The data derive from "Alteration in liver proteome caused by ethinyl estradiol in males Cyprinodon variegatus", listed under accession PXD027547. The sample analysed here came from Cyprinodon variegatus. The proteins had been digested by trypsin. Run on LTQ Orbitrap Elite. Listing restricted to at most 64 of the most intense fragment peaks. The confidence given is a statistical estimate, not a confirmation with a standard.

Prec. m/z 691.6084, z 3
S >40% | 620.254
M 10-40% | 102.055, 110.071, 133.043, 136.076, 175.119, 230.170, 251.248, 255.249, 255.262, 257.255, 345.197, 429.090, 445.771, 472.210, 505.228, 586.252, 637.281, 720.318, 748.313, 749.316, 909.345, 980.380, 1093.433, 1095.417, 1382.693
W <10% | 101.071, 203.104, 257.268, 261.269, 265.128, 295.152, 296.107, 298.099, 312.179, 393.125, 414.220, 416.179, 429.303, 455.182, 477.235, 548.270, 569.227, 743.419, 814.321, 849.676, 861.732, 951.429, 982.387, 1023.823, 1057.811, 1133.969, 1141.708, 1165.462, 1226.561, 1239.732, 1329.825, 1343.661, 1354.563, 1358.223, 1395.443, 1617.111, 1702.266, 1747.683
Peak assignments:
y1 +R	175.12
y2 +H	312.18
y3 +C(+57.02)	472.21
y4 +N	586.25
y5 +Y	749.32
y6 +C(+57.02)	909.35
y6^2	455.18
y7 +A	980.38
y8 +D	1095.42
b1 +(+229.16)-D	345.20
b2 +C(+57.02)	505.23
b3 +D	620.25
b4 +Q	748.31
b7 +TED	1093.43
y2-NH3	295.15
y4-NH3	569.23
a2	477.24
a4	720.32
internal C(+57.02)H	298.10
Q immonium	101.07
E immonium	102.06
H immonium	110.07
C(cam) immonium	133.04
Y immonium	136.08
intact tag	230.17
Best candidate: (+229.16)-DC(+57.02)DQTEDAC(+57.02)YNC(+57.02)HR
Probability: 0.99
Elemental formula: C77[13C]4H122N25[15N]O32S3
Calculated monoisotopic mass: 2071.7985 Da
Precursor mass error: +2.3 ppm
Share of listed intensity explained: 58%
Protein: CCHC-type zinc finger, nucleic acid binding protein a (A0A3Q2GIR4)
Species: Cyprinodon variegatus